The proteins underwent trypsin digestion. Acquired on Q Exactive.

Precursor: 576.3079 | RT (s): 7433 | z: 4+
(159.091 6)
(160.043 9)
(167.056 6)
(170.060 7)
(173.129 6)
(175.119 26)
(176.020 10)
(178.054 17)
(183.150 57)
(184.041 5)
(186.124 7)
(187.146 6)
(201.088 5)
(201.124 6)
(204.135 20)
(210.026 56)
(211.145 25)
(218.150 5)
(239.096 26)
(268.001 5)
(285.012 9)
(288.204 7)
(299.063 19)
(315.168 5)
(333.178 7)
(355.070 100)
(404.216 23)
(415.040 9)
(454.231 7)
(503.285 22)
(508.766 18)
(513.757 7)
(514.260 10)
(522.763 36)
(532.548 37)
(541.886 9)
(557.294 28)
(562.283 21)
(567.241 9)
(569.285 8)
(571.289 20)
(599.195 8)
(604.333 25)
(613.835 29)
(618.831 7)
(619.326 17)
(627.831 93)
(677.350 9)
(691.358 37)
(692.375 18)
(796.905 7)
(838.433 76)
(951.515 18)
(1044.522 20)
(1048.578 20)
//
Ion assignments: 204.135 y2; 333.178 y3; 404.216 y4; 503.285 y5; 604.333 y6; 691.358 y7; 838.433 y8; 951.515 y9; 1048.578 y10; 186.124 b2; 1044.522 b10; 522.763 b10++; 571.289 b11++; 627.831 b12++; 315.168 y3-H2O; 513.757 b10-H2O++; 562.283 b11-H2O++; 618.831 b12-H2O++; 619.326 b12-NH3++; 173.129 int(TV-CO); 183.150 int(PL-CO); 201.088 int(AE); 201.124 int(TV); 211.145 int(PL); 159.091 Imm-W
Proposed peptides:
#1 KGGEKWDGSVPLPIFSTVAEGK, probability 99%
Modified residues: none
Intensity explained: 53%
Bond coverage: 12 of 21
Order not fixed by the main ion series: K1-G2, G3-V10, G21-K22